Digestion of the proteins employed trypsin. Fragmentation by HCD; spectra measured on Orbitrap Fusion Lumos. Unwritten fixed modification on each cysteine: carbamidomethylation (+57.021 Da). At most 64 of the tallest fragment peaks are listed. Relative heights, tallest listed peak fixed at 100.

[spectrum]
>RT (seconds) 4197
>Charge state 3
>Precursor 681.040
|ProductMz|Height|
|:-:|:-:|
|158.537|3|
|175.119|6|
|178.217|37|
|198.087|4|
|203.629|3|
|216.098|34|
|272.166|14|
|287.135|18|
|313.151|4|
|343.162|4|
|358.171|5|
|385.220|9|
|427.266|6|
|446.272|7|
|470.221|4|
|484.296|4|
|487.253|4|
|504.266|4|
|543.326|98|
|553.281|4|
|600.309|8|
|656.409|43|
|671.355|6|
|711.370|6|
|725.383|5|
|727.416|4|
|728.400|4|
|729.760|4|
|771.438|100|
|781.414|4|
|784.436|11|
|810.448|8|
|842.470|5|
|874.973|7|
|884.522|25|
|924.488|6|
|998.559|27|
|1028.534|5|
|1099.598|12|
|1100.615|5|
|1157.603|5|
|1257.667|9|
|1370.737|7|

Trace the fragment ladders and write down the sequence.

Converting the precursor at m/z 681.040 (3+) to neutral mass gives 2040.098 Da.

y ions read from the C-terminal end; the starting point is water plus a proton (19.018):
y1 175.119: +156.101 = R
y? 446.272: +271.153 = an unresolved gap
y? 543.326: +97.054 = P
y? 656.409: +113.083 = L/I
y? 771.438: +115.029 = D
y? 884.522: +113.084 = L/I
y? 998.559: +114.037 = N
y? 1099.598: +101.039 = T
y? 1257.667: +158.069 = tentatively A + S, or G + T, order unknown
Step from the final y ion to the whole peptide (MH+): 783.44 = an unresolved gap

Series: b; read from: N-terminus; start: a proton (1.007):
b2 216.098: +215.091 = tentatively N + T, or Q + S, order unknown
b3 287.135: +71.037 = A
b4 358.171: +71.036 = A
b? 600.309: +242.138 = tentatively E + L/I, or K + N, order unknown
b? 671.355: +71.046 = A
b? 784.436: +113.081 = L/I
b? 1157.603: +373.167 = an unresolved gap

The steps fix [gap 215.091]AA[gap 242.138]AL[gap 158.069]TNLDLP[gap 271.153]R, where a mass stands for residues that they leave open. Mass does not tell L from I, so L stands for either.

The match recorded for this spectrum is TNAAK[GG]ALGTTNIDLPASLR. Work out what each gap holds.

Gap 215.091 -> TN (215.091)
Gap 242.138 -> K[GG] (242.138)
Gap 158.069 -> GT (158.069)
Gap 271.153 -> ASL (271.153)
Total: 2040.096 Da calculated, 2040.098 Da from the precursor.

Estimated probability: 0.99
Fragment annotation: 175.119 = y(1)+, 446.272 = y(4)+, 543.326 = y(5)+, 272.166 = y(5)++, 656.409 = y(6)+, 771.438 = y(7)+, 884.522 = y(8)+, 998.559 = y(9)+, 1099.598 = y(10)+, 1257.667 = y(12)+, 842.470 = y(15)++, 216.098 = b(2)+, 287.135 = b(3)+, 358.171 = b(4)+, 600.309 = b(5)+, 671.355 = b(6)+, 784.436 = b(7)+, 1157.603 = b(11)+, 198.087 = b(2)-H2O+, 924.488 = b(9)-H2O+, 343.162 = NID internal, 385.220 = AAK[GG] internal, 427.266 = K[GG]AL internal